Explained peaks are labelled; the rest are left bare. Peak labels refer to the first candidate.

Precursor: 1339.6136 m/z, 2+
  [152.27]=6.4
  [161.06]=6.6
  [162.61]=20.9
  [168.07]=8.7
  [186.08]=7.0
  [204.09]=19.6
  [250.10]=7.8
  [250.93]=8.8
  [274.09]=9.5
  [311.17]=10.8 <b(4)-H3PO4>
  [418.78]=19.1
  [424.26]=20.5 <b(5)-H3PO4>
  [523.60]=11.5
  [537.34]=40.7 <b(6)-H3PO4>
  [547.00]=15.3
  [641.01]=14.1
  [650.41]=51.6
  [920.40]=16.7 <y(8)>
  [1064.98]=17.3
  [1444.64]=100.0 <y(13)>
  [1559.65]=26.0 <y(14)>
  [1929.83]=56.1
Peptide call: GIS(+79.97)ALLLNQEDPEGQLSAEEEEAR, highly likely, 90%
Modifications: phosphorylation on S3
Theoretical neutral mass: 2677.2120 Da
Explained intensity: 43%
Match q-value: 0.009
From protein: Sodium/calcium exchanger 2-like isoform X1 (LOC113114729, A0A6P6QVN9)
Residues: 670-693
Stretches of unproven order: G1-E10, P12-L16, S17-R24

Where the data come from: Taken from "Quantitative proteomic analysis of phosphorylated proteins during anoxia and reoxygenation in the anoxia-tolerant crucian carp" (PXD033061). The material is from Carassius carassius. Sample conditions: material: brain; extract: phosphopeptides (TiO2 enrichment). Digestion of the proteins employed trypsin. MS used: Q Exactive.